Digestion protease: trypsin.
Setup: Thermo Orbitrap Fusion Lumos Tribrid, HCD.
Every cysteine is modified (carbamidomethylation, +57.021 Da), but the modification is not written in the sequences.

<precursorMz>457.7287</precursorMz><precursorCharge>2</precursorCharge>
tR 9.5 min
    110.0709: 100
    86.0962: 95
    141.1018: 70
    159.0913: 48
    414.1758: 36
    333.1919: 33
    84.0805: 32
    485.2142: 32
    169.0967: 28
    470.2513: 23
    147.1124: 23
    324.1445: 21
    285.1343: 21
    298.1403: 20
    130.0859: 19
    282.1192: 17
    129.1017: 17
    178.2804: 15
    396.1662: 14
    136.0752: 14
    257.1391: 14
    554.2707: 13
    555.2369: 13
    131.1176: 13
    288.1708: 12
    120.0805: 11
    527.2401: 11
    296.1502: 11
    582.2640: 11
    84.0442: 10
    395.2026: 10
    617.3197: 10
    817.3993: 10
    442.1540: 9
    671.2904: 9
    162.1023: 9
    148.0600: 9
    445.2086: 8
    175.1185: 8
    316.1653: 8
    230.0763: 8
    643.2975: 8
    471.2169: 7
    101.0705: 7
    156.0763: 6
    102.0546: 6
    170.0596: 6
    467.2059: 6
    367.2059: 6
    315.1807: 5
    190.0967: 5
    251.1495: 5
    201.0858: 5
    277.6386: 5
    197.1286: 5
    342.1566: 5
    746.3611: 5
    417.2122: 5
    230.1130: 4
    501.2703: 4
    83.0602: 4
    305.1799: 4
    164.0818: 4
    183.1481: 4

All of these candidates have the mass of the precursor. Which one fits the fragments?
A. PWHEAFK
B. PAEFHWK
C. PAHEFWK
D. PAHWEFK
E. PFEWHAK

Answer B: PAEFHWK. Matched b and y ions stand at 3 for A, 10 for B, 6 for C, 4 for D and 2 for E.

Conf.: very high, 99%
Interpreted peaks: 84.0442 -> immonium E-H2O | 84.0805 -> immonium K-NH3 | 102.0546 -> immonium E | 110.0709 -> immonium H | 120.0805 -> immonium F | 129.1017 -> y1-H2O+ | 130.0859 -> y1-NH3+ | 141.1018 -> a2+ | 147.1124 -> y1+ | 159.0913 -> immonium W | 169.0967 -> b2+ | 201.0858 -> AE internal | 257.1391 -> FH-CO internal | 285.1343 -> FH internal | 296.1502 -> HW-CO internal | 298.1403 -> b3+ | 315.1807 -> y2-H2O+ | 316.1653 -> y2-NH3+ | 324.1445 -> HW internal | 333.1919 -> y2+ | 396.1662 -> EFH-H2O internal | 414.1758 -> EFH internal | 417.2122 -> a4+ | 445.2086 -> b4+ | 470.2513 -> y3+ | 471.2169 -> FHW internal | 485.2142 -> AEFH internal | 554.2707 -> a5+ | 582.2640 -> b5+ | 617.3197 -> y4+ | 746.3611 -> y5+ | 817.3993 -> y6+